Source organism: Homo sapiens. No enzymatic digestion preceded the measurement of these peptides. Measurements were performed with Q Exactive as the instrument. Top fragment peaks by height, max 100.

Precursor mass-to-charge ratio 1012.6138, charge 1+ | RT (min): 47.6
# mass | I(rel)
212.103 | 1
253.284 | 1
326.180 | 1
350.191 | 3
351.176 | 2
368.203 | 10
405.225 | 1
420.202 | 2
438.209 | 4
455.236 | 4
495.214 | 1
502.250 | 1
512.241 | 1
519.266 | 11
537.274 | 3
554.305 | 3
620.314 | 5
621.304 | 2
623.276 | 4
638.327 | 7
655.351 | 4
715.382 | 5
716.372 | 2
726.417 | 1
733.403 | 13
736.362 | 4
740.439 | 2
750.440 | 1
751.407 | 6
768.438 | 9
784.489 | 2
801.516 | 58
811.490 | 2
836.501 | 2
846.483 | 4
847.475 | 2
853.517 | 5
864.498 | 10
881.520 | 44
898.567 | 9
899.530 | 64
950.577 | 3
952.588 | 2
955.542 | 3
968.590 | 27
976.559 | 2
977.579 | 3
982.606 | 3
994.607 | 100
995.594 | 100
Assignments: y7 (801.516) | y8 (898.567) | b2 (212.103) | b3 (368.203) | b4 (455.236) | b5 (554.305) | b6 (655.351) | b7 (768.438) | b8 (881.520) | y7-NH3 (784.489) | b4-NH3 (438.209) | b5-NH3 (537.274) | b6-NH3 (638.327) | b7-NH3 (751.407) | b8-NH3 (864.498) | a7 (740.439) | p-H2O (994.607) | p-NH3 (995.594)
Proposed peptides:
1) NPRSVTLLI: 99%
Formula: C45H81N13O13; Monoisotopic mass: 1011.6077 Da; Cleavages seen: 8 of 8; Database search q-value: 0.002; Precursor neutral mass: 1011.607 Da